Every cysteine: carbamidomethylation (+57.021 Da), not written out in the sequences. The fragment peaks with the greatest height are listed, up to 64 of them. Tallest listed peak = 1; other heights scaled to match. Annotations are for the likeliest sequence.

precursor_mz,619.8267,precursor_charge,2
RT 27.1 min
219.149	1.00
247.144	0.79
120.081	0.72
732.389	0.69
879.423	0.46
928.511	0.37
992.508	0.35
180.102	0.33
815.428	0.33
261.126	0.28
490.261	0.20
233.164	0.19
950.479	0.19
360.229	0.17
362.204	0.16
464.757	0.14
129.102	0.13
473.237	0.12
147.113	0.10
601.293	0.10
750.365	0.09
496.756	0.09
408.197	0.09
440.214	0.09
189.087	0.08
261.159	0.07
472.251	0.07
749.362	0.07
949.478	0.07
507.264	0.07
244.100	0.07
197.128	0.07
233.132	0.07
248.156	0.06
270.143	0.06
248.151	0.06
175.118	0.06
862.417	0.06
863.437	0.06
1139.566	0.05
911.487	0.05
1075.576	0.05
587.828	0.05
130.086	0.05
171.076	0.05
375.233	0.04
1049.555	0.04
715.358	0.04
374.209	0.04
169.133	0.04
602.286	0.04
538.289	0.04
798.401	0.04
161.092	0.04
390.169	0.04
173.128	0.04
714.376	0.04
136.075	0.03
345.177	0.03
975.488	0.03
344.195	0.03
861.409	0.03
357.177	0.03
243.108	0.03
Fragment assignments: y1 +K 147.113, y3 +NT 362.204, y4 +Q 490.261, y6 +IE 732.389, y7 +M[Oxidation] 879.423, y7 2+ 440.214, y8 +L 992.508, y8 2+ 496.756, y9 +F 1139.566, b2 +VF 247.144, b3 +L 360.229, b4 +M[Oxidation] 507.264, y1-H2O 129.102, y1-NH3 130.086, y3-H2O 344.195, y3-NH3 345.177, y4-H2O 472.251, y4-NH3 473.237, y5-H2O 601.293, y6-H2O 714.376, y6-NH3 715.358, y7-CH4SO 815.428, y7-H2O 861.409, y8-CH4SO 928.511, y8-NH3 975.488, y8-CH4SO 2+ 464.757, y9-CH4SO 1075.576, a2 219.149, precursor-CH4SO 2+ 587.828, int(LM[Oxidation]-CO) 233.132, int(FL-CO) 233.164, int(QN) 243.108, int(LM[Oxidation]) 261.126, int(FL) 261.159, int(LM[Oxidation]I) 374.209, int(M[Oxidation]IE) 390.169, int(FLM[Oxidation]) 408.197, imm. F 120.081
Call: VFLM[Oxidation]IEQNTK, probability 0.99
Chemical formula: C55H91N13O17S
Precursor error: +1.0 ppm
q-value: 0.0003
Protein: Alpha-1-antitrypsin (SERPINA1, P01009)
Observed mass: 1237.639 Da
Peptide ends: one end was not made by the enzyme

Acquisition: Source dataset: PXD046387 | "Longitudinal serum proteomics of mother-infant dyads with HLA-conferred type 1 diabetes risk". Species of origin: Homo sapiens. The sample: material: serum; clinical group: HLA-conferred type 1 diabetes risk; time: time of delivery. Proteins were proteolysed with trypsin. For these measurements the instrument was Q Exactive HF and fragmentation was done by HCD.